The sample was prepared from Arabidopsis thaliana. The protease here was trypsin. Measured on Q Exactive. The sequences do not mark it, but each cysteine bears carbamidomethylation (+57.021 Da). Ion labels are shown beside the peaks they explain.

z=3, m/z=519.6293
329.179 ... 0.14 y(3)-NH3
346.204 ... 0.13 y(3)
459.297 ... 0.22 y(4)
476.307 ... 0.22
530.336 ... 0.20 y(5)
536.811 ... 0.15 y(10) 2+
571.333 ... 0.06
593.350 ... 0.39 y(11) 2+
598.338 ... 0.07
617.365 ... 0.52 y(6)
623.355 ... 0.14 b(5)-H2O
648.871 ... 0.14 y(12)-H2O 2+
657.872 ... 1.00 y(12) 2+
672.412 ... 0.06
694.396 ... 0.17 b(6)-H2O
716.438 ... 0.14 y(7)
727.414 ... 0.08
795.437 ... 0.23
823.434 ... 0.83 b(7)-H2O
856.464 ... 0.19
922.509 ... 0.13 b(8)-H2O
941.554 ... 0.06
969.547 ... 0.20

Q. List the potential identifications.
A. EIELRAEVSAIQAK (99%)